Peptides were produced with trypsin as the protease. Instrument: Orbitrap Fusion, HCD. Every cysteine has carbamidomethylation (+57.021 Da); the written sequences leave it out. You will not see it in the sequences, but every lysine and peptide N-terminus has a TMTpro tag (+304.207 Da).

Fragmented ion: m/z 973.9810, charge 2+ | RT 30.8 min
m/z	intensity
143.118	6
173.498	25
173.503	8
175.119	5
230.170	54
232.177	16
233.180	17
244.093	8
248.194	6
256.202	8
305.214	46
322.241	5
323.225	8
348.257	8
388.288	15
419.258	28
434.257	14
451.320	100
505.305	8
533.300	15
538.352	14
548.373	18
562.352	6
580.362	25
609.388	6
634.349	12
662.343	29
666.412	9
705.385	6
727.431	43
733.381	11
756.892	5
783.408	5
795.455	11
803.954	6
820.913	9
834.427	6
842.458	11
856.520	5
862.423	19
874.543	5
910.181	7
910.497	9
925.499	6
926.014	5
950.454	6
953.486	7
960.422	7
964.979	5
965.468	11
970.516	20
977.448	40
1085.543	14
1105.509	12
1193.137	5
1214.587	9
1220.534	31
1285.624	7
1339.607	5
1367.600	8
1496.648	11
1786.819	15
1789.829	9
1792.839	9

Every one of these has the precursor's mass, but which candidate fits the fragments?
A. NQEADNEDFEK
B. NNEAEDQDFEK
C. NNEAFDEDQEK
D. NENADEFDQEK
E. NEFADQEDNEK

NNEAEDQDFEK, candidate B.

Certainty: 99%
Identified fragments: 451.320: y1, 305.214: whole tag, 727.431: y3, 977.448: b6, 1220.534: b8, 662.343: b3, 419.258: b1, 580.362: y2, 970.516: y5, 862.423: b5, 533.300: b2, 1085.543: y6, 1105.509: b7, 634.349: a3, 842.458: y4, 1496.648: b10, 965.468: prec-NH3²⁺, 733.381: b4, 1214.587: y7, 1367.600: b9, 244.093: internal NE, 505.305: a2, 953.486: y5-NH3, 1285.624: y8, 960.422: b6-NH3, 705.385: a4, 834.427: a5, 562.352: y2-H2O, 1339.607: a9, 964.979: prec-H2O²⁺